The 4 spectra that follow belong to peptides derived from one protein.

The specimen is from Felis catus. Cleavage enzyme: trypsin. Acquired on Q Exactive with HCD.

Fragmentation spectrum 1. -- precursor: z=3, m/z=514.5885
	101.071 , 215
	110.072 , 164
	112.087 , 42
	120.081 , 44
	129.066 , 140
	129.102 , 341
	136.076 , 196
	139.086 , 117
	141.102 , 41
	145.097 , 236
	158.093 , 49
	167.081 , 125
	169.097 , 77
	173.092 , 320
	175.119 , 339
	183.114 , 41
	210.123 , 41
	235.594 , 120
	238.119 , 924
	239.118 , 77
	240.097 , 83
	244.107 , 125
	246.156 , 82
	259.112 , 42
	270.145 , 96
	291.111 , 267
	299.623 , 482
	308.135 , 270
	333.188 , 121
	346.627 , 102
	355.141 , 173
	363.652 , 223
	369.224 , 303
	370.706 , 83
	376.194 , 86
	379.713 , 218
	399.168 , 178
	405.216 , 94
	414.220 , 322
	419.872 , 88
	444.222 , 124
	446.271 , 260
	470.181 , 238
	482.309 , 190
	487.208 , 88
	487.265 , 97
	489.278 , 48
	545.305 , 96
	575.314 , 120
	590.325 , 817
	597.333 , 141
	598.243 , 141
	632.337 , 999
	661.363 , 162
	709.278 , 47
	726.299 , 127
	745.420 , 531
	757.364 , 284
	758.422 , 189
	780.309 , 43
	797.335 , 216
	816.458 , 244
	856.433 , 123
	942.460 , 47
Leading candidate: HM[Oxidation]ANQQALGELSAR (confidence 0.99)
Peak annotations:
| m/z | ion |
|---|---|
| 175.119 | y1 |
| 246.156 | y2 |
| 333.188 | y3 |
| 446.271 | y4 |
| 575.314 | y5 |
| 632.337 | y6 |
| 745.420 | y7 |
| 816.458 | y8 |
| 470.181 | b4 |
| 235.594 | b4 2+ |
| 598.243 | b5 |
| 299.623 | b5 2+ |
| 726.299 | b6 |
| 363.652 | b6 2+ |
| 797.335 | b7 |
| 399.168 | b7 2+ |
| 158.093 | y1-NH3 |
| 291.111 | b5-NH3 2+ |
| 709.278 | b6-NH3 |
| 355.141 | b6-NH3 2+ |
| 780.309 | b7-NH3 |
| 101.071 | immonium Q |
| 110.072 | immonium H |
| 112.087 | immonium R-NH3 |

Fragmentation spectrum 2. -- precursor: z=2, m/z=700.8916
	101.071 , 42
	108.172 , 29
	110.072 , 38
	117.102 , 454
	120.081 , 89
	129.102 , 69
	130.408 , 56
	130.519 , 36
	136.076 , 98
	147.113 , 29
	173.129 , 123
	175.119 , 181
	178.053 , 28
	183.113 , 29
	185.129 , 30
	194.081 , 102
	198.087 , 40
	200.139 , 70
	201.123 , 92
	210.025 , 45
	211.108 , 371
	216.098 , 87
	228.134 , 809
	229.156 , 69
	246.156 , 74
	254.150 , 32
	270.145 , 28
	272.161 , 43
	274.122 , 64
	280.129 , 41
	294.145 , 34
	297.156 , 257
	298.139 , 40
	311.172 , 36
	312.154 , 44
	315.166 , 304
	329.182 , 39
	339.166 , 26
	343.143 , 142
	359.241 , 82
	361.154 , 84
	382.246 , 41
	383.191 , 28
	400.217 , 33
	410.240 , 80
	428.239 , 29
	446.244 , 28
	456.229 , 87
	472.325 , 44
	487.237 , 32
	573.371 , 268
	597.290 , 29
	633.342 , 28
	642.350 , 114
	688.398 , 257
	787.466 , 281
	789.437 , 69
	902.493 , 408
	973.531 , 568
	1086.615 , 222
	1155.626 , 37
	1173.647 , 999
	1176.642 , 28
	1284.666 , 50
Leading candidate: VQSLADVDTILAR (confidence 0.99)
Peak annotations:
| m/z | ion |
|---|---|
| 175.119 | y1 |
| 246.156 | y2 |
| 359.241 | y3 |
| 472.325 | y4 |
| 573.371 | y5 |
| 688.398 | y6 |
| 787.466 | y7 |
| 902.493 | y8 |
| 973.531 | y9 |
| 1086.615 | y10 |
| 1173.647 | y11 |
| 228.134 | b2 |
| 315.166 | b3 |
| 1155.626 | b11 |
| 642.350 | y12-H2O 2+ |
| 211.108 | b2-NH3 |
| 297.156 | b3-H2O |
| 298.139 | b3-NH3 |
| 410.240 | b4-H2O |
| 597.290 | b6-NH3 |
| 200.139 | a2 |
| 173.129 | int(SL-CO) |
| 183.113 | int(SL-H2O) |
| 185.129 | int(LA) |
| 198.087 | int(QS-H2O) |
| 201.123 | int(SL) |
| 216.098 | int(QS) |
| 254.150 | int(SLA-H2O) |
| 272.161 | int(SLA) |
| 311.172 | int(QSL-H2O) |
| 329.182 | int(QSL) |
| 400.217 | int(QSLA) |
| 101.071 | immonium Q |

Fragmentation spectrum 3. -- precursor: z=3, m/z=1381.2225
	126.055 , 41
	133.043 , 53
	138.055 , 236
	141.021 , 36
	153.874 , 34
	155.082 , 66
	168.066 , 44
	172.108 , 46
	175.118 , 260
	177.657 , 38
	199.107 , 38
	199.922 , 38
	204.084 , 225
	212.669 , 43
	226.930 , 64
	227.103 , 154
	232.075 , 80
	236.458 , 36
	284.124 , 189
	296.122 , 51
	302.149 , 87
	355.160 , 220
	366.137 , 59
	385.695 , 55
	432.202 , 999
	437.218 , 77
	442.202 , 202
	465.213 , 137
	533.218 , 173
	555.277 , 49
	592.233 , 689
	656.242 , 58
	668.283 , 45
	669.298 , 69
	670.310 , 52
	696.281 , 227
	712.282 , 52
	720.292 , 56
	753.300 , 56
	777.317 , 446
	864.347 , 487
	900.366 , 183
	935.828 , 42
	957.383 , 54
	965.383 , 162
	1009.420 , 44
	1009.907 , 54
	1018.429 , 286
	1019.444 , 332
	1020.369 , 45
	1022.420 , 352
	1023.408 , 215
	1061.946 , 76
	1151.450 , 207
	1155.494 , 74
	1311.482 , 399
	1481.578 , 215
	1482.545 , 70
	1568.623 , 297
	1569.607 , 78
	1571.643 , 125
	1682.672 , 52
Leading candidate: C[Carbamidomethyl]APGFYGFGPTGC[Carbamidomethyl]QAC[Carbamidomethyl]QC[Carbamidomethyl]SPEGALSGLC[Carbamidomethyl]EGTSGQC[Carbamidomethyl]PC[Carbamidomethyl]R (confidence 0.99)
Peak annotations:
| m/z | ion |
|---|---|
| 175.118 | y1 |
| 432.202 | y3 |
| 592.233 | y4 |
| 720.292 | y5 |
| 777.317 | y6 |
| 864.347 | y7 |
| 965.383 | y8 |
| 1022.420 | y9 |
| 1151.450 | y10 |
| 1311.482 | y11 |
| 656.242 | y11 2+ |
| 1481.578 | y13 |
| 1568.623 | y14 |
| 1018.429 | y19 2+ |
| 1061.946 | y20 2+ |
| 232.075 | b2 |
| 533.218 | b5 |
| 696.281 | b6 |
| 753.300 | b7 |
| 900.366 | b8 |
| 957.383 | b9 |
| 1155.494 | b11 |
| 1571.643 | b15 |
| 1009.420 | y19-H2O 2+ |
| 1009.907 | y19-NH3 2+ |
| 133.043 | a1 |
| 204.084 | a2 |
| 668.283 | a6 |
| 155.082 | int(PG) |
| 199.107 | int(PT) |
| 227.103 | int(PE) |
| 284.124 | int(PEG) |
| 302.149 | int(PGF) |
| 355.160 | int(PEGA) |
| 465.213 | int(PGFY) |
| 555.277 | int(PEGALS) |
| 669.298 | int(PGFYGF) |

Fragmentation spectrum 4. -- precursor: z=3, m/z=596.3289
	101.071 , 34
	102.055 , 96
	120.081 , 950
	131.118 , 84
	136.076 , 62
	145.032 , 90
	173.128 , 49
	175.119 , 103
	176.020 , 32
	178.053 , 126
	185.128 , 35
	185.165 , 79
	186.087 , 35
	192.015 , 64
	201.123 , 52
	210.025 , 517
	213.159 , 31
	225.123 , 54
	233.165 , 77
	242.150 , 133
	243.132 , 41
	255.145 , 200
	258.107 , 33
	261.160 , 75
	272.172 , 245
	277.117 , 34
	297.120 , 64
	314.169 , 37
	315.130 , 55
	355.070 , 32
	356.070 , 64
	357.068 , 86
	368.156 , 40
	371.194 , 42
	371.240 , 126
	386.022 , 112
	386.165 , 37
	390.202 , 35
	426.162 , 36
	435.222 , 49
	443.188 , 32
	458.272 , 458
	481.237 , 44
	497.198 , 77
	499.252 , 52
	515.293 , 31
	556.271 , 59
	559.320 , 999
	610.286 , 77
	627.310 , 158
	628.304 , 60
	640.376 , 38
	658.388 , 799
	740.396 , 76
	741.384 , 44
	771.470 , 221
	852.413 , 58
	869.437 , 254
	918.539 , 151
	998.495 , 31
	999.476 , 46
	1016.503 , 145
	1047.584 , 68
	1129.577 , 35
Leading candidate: LQEGQALEFLVTSVPR (confidence 0.99)
Peak annotations:
| m/z | ion |
|---|---|
| 175.119 | y1 |
| 272.172 | y2 |
| 371.240 | y3 |
| 458.272 | y4 |
| 559.320 | y5 |
| 658.388 | y6 |
| 771.470 | y7 |
| 918.539 | y8 |
| 1047.584 | y9 |
| 242.150 | b2 |
| 371.194 | b3 |
| 556.271 | b5 |
| 627.310 | b6 |
| 740.396 | b7 |
| 869.437 | b8 |
| 1016.503 | b9 |
| 255.145 | y2-NH3 |
| 640.376 | y6-H2O |
| 515.293 | y9-H2O 2+ |
| 225.123 | b2-NH3 |
| 610.286 | b6-NH3 |
| 852.413 | b8-NH3 |
| 998.495 | b9-H2O |
| 999.476 | b9-NH3 |
| 173.128 | int(VT-CO) |
| 185.128 | int(AL) |
| 185.165 | int(LV-CO) |
| 186.087 | int(GQ) |
| 201.123 | int(VT) |
| 213.159 | int(LV) |
| 233.165 | int(FL-CO) |
| 243.132 | int(LE) |
| 258.107 | int(QE) |
| 261.160 | int(FL) |
| 277.117 | int(EF) |
| 297.120 | int(QEG-H2O) |
| 314.169 | int(ALE) |
| 315.130 | int(QEG) |
| 386.165 | int(EGQA) |
| 390.202 | int(LEF) |
| 443.188 | int(QEGQ) |
| 101.071 | immonium Q |
| 102.055 | immonium E |
| 120.081 | immonium F |

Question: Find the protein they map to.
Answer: Laminin subunit beta 2 (LAMB2, A0ABI8ASV9).